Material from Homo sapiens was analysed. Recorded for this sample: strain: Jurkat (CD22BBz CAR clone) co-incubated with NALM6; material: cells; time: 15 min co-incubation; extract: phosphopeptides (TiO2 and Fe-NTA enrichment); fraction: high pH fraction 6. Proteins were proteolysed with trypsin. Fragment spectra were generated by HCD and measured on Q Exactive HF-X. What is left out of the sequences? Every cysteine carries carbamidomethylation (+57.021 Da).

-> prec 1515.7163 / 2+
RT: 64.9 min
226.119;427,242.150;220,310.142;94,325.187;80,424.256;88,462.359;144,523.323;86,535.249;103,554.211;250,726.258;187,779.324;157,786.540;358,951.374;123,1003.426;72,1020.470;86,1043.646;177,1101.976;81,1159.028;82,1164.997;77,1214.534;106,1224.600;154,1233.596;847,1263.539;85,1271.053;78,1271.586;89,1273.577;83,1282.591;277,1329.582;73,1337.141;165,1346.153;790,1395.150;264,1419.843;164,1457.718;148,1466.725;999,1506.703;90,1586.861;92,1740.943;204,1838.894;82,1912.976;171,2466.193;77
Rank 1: IQPQPPDEDGDHS[+79.9663]DK[+4.0251]EDEQPQVVVLK[+4.0251]
Confidence in the match: 0.90
Alternatives: -
Elemental formula: C125H189[2H]8N34O51P
Monoisotopic mass: 3029.4107 Da
Precursor mass error: +2.4 ppm
Bond coverage: 9 of 25
Neutral mass: 3029.418 Da
Order not fixed by the main ion series: I1-Q2, P3-Q4, P5-D9, G10-D11, S13-D14, K15-D17, E18-Q19, P20-V22, V23-K26
Interpreted peaks: 1466.725 precursor-H3PO4++, 1233.596 y22-H3PO4++, 1346.153 y24-H3PO4++, 226.119 QP internal, 786.540 y7, 1282.591 y22++, 1395.150 y24++, 554.211 PPDED internal, 242.150 b2, 1740.943 y15-H3PO4, 1043.646 y9, 1912.976 y17-H3PO4, 1419.843 y12, 462.359 y4, 310.142 PPD internal, 1506.703 precursor-H2O++, 424.256 PQVV internal, 1020.470 b9, 523.323 PQVVV internal, 1273.577 y22-H2O++, 1838.894 y15, 325.187 PQV internal, 2466.193 y22-H3PO4, 1329.582 b12, 1003.426 b9-NH3